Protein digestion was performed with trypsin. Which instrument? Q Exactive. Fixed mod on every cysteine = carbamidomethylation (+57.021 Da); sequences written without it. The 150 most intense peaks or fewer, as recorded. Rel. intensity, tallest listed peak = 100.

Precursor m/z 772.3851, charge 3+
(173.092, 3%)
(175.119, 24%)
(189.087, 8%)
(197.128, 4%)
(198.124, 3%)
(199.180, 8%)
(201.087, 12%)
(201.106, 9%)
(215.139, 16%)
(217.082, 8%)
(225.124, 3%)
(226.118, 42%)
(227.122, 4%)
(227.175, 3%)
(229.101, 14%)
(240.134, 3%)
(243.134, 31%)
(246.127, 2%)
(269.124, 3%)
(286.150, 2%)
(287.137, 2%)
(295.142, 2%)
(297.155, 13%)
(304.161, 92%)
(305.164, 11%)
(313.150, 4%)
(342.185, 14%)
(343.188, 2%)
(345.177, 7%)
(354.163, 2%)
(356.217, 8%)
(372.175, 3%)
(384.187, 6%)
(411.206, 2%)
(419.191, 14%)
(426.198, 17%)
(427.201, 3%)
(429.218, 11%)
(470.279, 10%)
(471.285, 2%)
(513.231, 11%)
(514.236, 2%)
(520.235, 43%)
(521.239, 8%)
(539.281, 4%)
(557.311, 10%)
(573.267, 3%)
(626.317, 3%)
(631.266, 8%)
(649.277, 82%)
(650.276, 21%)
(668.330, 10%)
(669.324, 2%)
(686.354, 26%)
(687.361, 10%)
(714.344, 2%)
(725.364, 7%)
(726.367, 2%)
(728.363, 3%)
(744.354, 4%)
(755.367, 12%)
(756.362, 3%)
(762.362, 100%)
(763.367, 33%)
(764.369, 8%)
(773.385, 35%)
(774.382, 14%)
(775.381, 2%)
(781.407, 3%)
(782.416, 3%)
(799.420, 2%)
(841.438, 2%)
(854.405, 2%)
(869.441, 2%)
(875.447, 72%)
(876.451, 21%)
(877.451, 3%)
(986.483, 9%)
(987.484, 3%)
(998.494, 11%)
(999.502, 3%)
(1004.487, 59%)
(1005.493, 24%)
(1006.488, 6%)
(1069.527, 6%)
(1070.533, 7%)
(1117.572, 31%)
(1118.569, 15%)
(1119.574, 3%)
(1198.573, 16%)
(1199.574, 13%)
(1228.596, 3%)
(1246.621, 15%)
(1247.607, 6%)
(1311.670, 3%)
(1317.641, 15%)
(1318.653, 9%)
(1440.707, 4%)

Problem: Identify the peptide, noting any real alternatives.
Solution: SEKPMLSPQAELELLETDER
ID confidence: 0.99
Other contenders: none

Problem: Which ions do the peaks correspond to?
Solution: 175.119: y(1); 304.161: y(2); 419.191: y(3); 520.235: y(4); 649.277: y(5); 762.362: y(6); 875.447: y(7); 1004.487: y(8); 1117.572: y(9); 1246.621: y(10); 1317.641: y(11); 217.082: b(2); 345.177: b(3); 173.092: b(3)²⁺; 573.267: b(5); 287.137: b(5)²⁺; 686.354: b(6); 998.494: b(9); 1069.527: b(10); 1198.573: b(11); 1311.670: b(12); 1440.707: b(13); 286.150: y(2)-H2O; 631.266: y(5)-H2O; 744.354: y(6)-H2O; 429.218: y(7)-H2O²⁺; 986.483: y(8)-H2O; 1228.596: y(10)-H2O; 714.344: y(12)-H2O²⁺; 669.324: b(6)-NH3; 755.367: b(7)-H2O; 756.362: b(7)-NH3; 189.087: a(2); 198.124: int PQ-CO; 199.180: int LL-CO; 201.087: int AE; 201.106: int PM-CO; 215.139: int EL-CO; 225.124: int EL-H2O; 226.118: int PQ; 227.175: int LL; 229.101: int PM; 243.134: int EL; 295.142: int SPQ-H2O; 297.155: int PQA; 313.150: int SPQ; 342.185: int PML; 354.163: int ELE-H2O; 356.217: int LEL; 372.175: int ELE; 384.187: int SPQA; 426.198: int PQAE; 470.279: int KPML; 539.281: int PQAEL; 227.122: int PQ 13C; 305.164: y(2) 13C; 343.188: int PML 13C; 427.201: int PQAE 13C; 471.285: int KPML 13C; 521.239: y(4) 13C; 650.276: y(5) 13C; 687.361: b(6) 13C; 763.367: y(6) 13C; 764.369: y(6) 13C2; 876.451: y(7) 13C; 877.451: y(7) 13C2; 987.484: y(8)-H2O 13C; 999.502: b(9) 13C; 1005.493: y(8) 13C; 1006.488: y(8) 13C2; 1070.533: b(10) 13C; 1118.569: y(9) 13C; 1119.574: y(9) 13C2; 1199.574: b(11) 13C; 1318.653: y(11) 13C